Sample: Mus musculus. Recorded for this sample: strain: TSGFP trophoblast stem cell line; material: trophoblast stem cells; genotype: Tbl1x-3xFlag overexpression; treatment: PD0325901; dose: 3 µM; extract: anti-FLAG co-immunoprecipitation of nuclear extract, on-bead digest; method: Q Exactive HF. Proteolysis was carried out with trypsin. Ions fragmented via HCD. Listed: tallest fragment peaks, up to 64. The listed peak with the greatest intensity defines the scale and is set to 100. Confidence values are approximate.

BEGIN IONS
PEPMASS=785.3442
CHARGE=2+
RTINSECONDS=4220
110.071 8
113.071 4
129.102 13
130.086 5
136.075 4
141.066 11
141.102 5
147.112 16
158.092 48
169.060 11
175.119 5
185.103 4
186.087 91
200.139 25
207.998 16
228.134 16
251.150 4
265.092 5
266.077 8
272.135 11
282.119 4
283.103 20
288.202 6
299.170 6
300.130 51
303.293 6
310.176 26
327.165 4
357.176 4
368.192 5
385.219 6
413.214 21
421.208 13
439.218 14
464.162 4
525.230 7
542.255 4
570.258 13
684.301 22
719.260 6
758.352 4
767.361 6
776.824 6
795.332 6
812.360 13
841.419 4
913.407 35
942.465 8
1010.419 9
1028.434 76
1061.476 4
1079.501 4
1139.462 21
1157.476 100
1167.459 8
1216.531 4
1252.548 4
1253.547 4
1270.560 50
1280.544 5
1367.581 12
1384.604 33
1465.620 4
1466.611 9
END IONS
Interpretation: NANLEDTQNMEYK
Confidence in the match: high, 99%
Modifications: none
Molecular formula: C64H100N18O26S
Cleavages seen: 11 of 12
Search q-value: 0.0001
Protein: Protein ELYS (Ahctf1, Q8CJF7)
Precursor neutral mass: 1568.674 Da
Order taken from the database: N1-A2
Ions assigned:
ion	m/z
y1	147.11
y2	310.18
y3	439.22
y4	570.26
y5	684.30
y6	812.36
y7	913.41
y8	1028.43
y9	1157.48
y10	1270.56
y11	1384.60
b2	186.09
b3	300.13
b4	413.21
b5	542.26
y1-H2O	129.10
y1-NH3	130.09
y3-H2O	421.21
y6-NH3	795.33
y8-H2O	1010.42
y9-H2O	1139.46
y10-H2O	1252.55
y11-NH3	1367.58
b2-NH3	169.06
b3-H2O	282.12
b3-NH3	283.10
b5-NH3	525.23
a2	158.09
a3	272.14
a4	385.22
p-NH3^2+	776.82
int. NL-CO	200.14
int. NL	228.13
int. ANL	299.17
int. NLE	357.18
imm Y	136.08
y10-H2O 13C	1253.55